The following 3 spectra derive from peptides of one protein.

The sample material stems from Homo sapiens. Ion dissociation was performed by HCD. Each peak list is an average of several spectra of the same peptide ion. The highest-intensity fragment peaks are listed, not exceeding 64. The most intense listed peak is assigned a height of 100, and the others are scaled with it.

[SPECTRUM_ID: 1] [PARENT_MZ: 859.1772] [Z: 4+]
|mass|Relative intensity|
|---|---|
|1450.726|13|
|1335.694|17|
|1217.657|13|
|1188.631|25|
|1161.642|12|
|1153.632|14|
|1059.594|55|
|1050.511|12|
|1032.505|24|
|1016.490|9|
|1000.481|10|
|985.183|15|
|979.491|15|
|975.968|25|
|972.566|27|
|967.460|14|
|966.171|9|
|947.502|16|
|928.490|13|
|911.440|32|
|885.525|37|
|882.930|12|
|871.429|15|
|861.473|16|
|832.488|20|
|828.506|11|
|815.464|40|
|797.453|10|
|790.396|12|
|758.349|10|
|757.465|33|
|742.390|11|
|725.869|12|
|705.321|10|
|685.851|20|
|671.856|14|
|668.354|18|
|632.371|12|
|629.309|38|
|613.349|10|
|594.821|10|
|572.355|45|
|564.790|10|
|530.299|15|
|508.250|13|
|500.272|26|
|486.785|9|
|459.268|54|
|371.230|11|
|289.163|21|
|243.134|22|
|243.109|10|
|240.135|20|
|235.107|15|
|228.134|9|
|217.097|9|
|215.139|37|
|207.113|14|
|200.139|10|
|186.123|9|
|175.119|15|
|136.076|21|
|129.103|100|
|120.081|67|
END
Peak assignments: 175.12 (y1 +R); 289.16 (y3 +GG); 459.27 (y5 +GL); 572.36 (y6 +I); 757.47 (y8 +GK); 828.51 (y9 +A); 885.53 (y10 +G); 972.57 (y11 +S); 486.79 (y11^2); 1059.59 (y12 +S); 530.30 (y12^2); 1188.63 (y13 +E); 594.82 (y13^2); 1335.69 (y14 +F); 668.35 (y14^2); 1450.73 (y15 +D); 725.87 (y15^2); 790.40 (y16^2 +E); 882.93 (y18^2 +GQ); 911.44 (y19^2 +G); 975.97 (y20^2 +E); 1032.51 (y21^2 +L); 243.13 (b2 +LE); 371.23 (b3 +K); 500.27 (b4 +E); 613.35 (b5 +I); 742.39 (b6 +E); 629.31 (b10^2); 685.85 (b11^2 +L); 967.46 (y20-NH3^2); 215.14 (a2); 186.12 (int GK); 200.14 (int NL-CO); 228.13 (int NL); 243.11 (int GGQ); 120.08 (imm F); 136.08 (imm Y)
Call: LEKEIETYHNLLEGGQEDFESSGAGKIGLGGR, near certain, 99%

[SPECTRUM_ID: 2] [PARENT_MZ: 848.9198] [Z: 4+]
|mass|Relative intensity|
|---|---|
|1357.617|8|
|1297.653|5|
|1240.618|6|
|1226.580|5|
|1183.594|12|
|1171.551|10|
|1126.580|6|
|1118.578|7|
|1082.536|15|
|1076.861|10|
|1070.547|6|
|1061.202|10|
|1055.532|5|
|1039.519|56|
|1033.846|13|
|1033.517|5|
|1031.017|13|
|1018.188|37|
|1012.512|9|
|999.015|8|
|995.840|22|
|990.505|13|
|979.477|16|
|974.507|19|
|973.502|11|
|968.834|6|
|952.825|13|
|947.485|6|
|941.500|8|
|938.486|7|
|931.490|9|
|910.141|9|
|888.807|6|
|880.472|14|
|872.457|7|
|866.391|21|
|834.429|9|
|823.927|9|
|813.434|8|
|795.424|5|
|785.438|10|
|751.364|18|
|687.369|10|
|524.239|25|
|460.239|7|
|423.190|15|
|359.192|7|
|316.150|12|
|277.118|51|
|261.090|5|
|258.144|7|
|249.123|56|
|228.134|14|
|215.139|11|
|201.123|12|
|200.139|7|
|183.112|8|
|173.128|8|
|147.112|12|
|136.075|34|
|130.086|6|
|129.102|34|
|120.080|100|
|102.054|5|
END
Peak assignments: 147.11 (y1 +K); 423.19 (y3 +M(+15.99)E); 524.24 (y4 +T); 751.36 (y6 +NL); 866.39 (y7 +D); 979.48 (y8 +L); 823.93 (y14^2); 880.47 (y15^2 +I); 973.50 (y17^2 +AD); 1031.02 (y18^2 +D); 834.43 (y22^3); 910.14 (y24^3 +NL); 952.83 (y25^3 +Q); 995.84 (y26^3 +E); 1039.52 (y27^3 +M); 1082.54 (y28^3 +E); 277.12 (b2 +FE); 129.10 (y1-H2O); 130.09 (y1-NH3); 258.14 (y2-H2O); 359.19 (y3-CH4SO); 460.24 (y4-CH4SO); 687.37 (y6-CH4SO); 941.50 (y17-CH4SO^2); 999.02 (y18-CH4SO^2); 249.12 (a2); 200.14 (int NL-CO); 215.14 (int LT); 228.13 (int NL); 261.09 (int EM); 102.05 (imm E); 120.08 (imm F)
Call: FEMEQNLRQGVDADINGLRQVLDNLTM(+15.99)EK, near certain, 99%

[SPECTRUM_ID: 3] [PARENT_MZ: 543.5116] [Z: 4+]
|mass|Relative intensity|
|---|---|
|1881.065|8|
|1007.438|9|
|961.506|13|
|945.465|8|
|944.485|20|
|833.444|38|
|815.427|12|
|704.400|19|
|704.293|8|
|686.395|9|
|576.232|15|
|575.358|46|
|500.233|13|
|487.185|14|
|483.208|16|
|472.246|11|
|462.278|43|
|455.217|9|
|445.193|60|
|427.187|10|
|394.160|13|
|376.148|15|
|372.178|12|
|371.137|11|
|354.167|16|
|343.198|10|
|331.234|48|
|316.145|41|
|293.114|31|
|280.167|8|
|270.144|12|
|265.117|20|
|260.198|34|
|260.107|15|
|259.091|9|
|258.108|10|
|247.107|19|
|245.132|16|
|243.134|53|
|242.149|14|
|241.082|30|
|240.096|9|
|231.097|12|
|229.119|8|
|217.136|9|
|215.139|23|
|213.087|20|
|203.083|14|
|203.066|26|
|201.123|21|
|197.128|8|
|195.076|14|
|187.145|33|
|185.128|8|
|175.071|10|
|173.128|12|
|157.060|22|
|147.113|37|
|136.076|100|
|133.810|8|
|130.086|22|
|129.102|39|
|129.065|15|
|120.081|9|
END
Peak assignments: 147.11 (y1 +K); 260.20 (y2 +L); 331.23 (y3 +A); 462.28 (y4 +M); 575.36 (y5 +L); 704.40 (y6 +E); 833.44 (y7 +E); 961.51 (y8 +Q); 203.07 (b2 +SD); 316.15 (b3 +L); 445.19 (b4 +E); 576.23 (b5 +M); 704.29 (b6 +Q); 129.10 (y1-H2O); 130.09 (y1-NH3); 686.40 (y6-H2O); 815.43 (y7-H2O); 944.49 (y8-NH3); 472.25 (y8-H2O^2); 427.19 (b4-H2O); 175.07 (a2); 185.13 (int AL); 187.15 (int TL-CO); 197.13 (int TL-H2O); 201.12 (int DL-CO); 203.08 (int MA); 213.09 (int ET-H2O); 215.14 (int TL); 217.14 (int LM-CO); 229.12 (int DL); 231.10 (int ET); 240.10 (int QE-H2O); 241.08 (int EE-H2O); 242.15 (int LQ); 243.13 (int LE); 245.13 (int LM); 258.11 (int QE); 259.09 (int EE); 260.11 (int MQ); 265.12 (int YE-CO); 293.11 (int YE); 343.20 (int TLQ); 354.17 (int EEL-H2O); 372.18 (int EEL); 376.15 (int YET-H2O); 394.16 (int YET); 500.23 (int LQEE); 136.08 (imm Y)
Call: SDLEMQYETLQEELMALK, near certain, 99%

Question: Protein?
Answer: Keratin, type I cytoskeletal 9 (KRT9, P35527).

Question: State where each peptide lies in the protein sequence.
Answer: FEMEQNLRQGVDADINGLRQVLDNLTMEK (243-271), SDLEMQYETLQEELMALK (272-289), LEKEIETYHNLLEGGQEDFESSGAGKIGLGGR (447-478).

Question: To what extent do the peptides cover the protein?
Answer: The peptides include 79 of the 623 residues of the protein (13%).